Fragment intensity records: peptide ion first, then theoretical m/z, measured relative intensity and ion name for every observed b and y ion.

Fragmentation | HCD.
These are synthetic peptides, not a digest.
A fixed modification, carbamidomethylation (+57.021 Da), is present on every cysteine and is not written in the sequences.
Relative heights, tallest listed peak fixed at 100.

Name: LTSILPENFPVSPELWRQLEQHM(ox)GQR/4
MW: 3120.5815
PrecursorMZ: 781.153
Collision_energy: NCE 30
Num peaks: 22
175.1190 8 y1
215.1390 20 b2
302.1711 12 b3
415.2551 17 b4
528.3392 6 b5
533.2720 3 y12³⁺
608.6371 6 y14³⁺
637.6478 7 y15³⁺
649.8228 12 y10²⁺
703.0215 14 y17³⁺
799.4044 4 y12²⁺
865.4238 44 y21³⁺
903.1185 16 y22³⁺
912.4521 21 y14²⁺
955.9681 26 y15²⁺
990.5331 5 b17²⁺
1005.5023 17 y16²⁺
1054.0287 100 y17²⁺
1127.5630 10 y18²⁺
1184.5844 11 y19²⁺
1249.1057 5 y20²⁺
1297.6321 9 y21²⁺

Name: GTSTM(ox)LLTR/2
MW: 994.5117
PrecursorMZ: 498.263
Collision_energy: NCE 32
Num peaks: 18
159.0764 37 b2
175.1190 28 y1
246.1084 1 b3
251.6710 1 y4²⁺
276.1666 56 y2
325.1887 14 y5²⁺
347.1561 1 b4
375.7126 18 y6²⁺
389.2507 64 y3
419.2286 4 y7²⁺
469.7524 2 y8²⁺
494.1915 1 b5
502.3347 100 y4
607.2756 1 b6
649.3702 68 y5
720.3597 1 b7
750.4178 41 y6
837.4499 60 y7

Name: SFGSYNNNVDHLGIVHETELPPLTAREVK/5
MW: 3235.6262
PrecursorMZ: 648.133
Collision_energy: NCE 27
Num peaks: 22
147.1128 48 y1
235.1077 100 b2
246.1812 40 y2
292.1292 25 b3
352.2085 6 y6²⁺
379.1612 8 b4
505.8033 96 y9²⁺
540.6299 23 y14³⁺
573.6527 10 y15³⁺
602.3621 6 y5
677.3904 21 y12²⁺
703.4097 25 y6
741.9117 18 y13²⁺
785.1006 11 y21³⁺
809.3864 10 b15²⁺
810.4412 15 y14²⁺
823.1150 16 y22³⁺
861.1293 11 y23³⁺
899.1436 19 y24³⁺
913.5466 33 y8
953.4980 21 y25³⁺
1010.5993 23 y9

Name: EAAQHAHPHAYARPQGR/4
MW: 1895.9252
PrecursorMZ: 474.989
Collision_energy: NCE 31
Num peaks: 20
175.1190 6 y1
201.0870 6 b2
352.5213 30 y9³⁺
384.8722 72 y10³⁺
424.2303 16 y7²⁺
430.5585 6 y11³⁺
454.2375 10 y12³⁺
457.2518 8 y4
459.7488 63 y8²⁺
499.9239 45 y13³⁺
528.2783 34 y9²⁺
542.6100 3 y14³⁺
566.2891 24 y15³⁺
576.8047 100 y10²⁺
589.9681 6 y16³⁺
608.2787 7 b6
645.3342 26 y11²⁺
680.8527 18 y12²⁺
745.3376 3 b7
749.3821 7 y13²⁺

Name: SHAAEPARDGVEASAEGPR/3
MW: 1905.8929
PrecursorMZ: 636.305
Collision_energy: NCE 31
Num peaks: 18
175.1190 1 y1
225.0982 47 b2
296.1353 14 b3
329.1932 7 y3
367.1725 4 b4
468.2201 4 b9²⁺
496.2150 5 b5
616.3049 1 y6
687.3420 4 y7
706.3499 25 y14²⁺
770.8712 8 y15²⁺
789.8608 1 b16²⁺
806.3897 41 y16²⁺
816.3846 3 y8
841.9083 100 y17²⁺
910.4377 1 y18²⁺
972.4745 13 y10
1087.5015 3 y11

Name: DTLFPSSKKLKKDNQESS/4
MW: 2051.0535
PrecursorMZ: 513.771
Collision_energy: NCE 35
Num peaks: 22
106.0499 51 y1
193.0819 34 y2
217.0819 58 b2
322.1245 2 y3
330.1660 9 b3
464.5878 2 y12³⁺
477.2344 2 b4
493.5985 2 y13³⁺
525.9494 61 y14³⁺
534.9665 3 b14³⁺
564.2260 2 y5
574.9722 27 y15³⁺
612.6669 2 y16³⁺
652.8621 2 y11²⁺
696.3781 6 y12²⁺
739.8941 17 y13²⁺
788.4205 100 y14²⁺
807.3479 4 y7
861.9547 7 y15²⁺
865.9754 2 b15²⁺
935.4429 2 y8
1176.6219 2 y10

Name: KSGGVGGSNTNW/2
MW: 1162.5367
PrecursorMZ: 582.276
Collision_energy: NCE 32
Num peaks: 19
205.0972 80 y1
216.1343 8 b2
273.1557 10 b3
315.6639 1 b8²⁺
319.1401 35 y2
330.1772 8 b4
372.6854 1 b9²⁺
420.1878 4 y3
423.2092 18 b10²⁺
429.2456 50 b5
480.2307 2 b11²⁺
486.2671 18 b6
534.2307 3 y4
543.2885 19 b7
630.3206 30 b8
735.3057 3 y7
744.3635 60 b9
845.4112 51 b10
959.4541 100 b11

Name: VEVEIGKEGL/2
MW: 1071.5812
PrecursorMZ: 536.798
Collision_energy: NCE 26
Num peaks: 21
132.1019 3 y1
189.1234 2 y2
229.1183 100 b2
308.6869 1 y6²⁺
318.1660 2 y3
328.1867 15 b3
373.2082 1 y7²⁺
422.7424 11 y8²⁺
446.2609 5 y4
457.2293 14 b4
471.2505 4 b9²⁺
487.2637 1 y9²⁺
503.2824 46 y5
570.3134 4 b5
616.3665 44 y6
627.3348 1 b6
745.4091 41 y7
844.4775 72 y8
884.4724 2 b8
941.4938 3 b9
973.5201 10 y9

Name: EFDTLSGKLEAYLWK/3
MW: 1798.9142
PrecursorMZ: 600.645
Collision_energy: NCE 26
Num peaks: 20
147.1128 5 y1
277.1183 3 b2
305.1734 1 y4²⁺
333.1921 11 y2
392.1452 1 b3
446.2762 5 y3
493.1929 1 b4
525.8027 4 y8²⁺
554.3135 23 y9²⁺
597.8295 100 y10²⁺
609.3395 7 y4
654.3715 52 y11²⁺
680.3766 15 y5
704.8954 29 y12²⁺
762.4089 53 y13²⁺
809.4192 12 y6
835.9431 6 y14²⁺
922.5033 11 y7
1107.6198 1 y9
1194.6517 1 y10

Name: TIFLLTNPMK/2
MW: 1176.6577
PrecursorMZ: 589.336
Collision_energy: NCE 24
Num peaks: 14
147.1128 4 y1
215.1390 41 b2
278.1533 1 y2
362.2074 19 b3
375.2061 8 y3
475.2915 8 b4
482.2702 13 y8²⁺
489.2490 6 y4
538.8123 1 y9²⁺
588.3755 2 b5
590.2966 23 y5
703.3807 40 y6
816.4648 26 y7
963.5332 100 y8

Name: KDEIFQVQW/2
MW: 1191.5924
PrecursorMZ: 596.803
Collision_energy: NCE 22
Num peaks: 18
205.0972 100 y1
244.1292 4 b2
317.1658 1 b5²⁺
333.1557 55 y2
373.1718 5 b3
381.1951 21 b6²⁺
430.7292 23 b7²⁺
432.2242 17 y3
486.2558 35 b4
494.7585 12 b8²⁺
560.2827 10 y4
633.3243 24 b5
707.3511 11 y5
761.3828 41 b6
820.4352 1 y6
860.4512 61 b7
949.4778 1 y7
988.5098 77 b8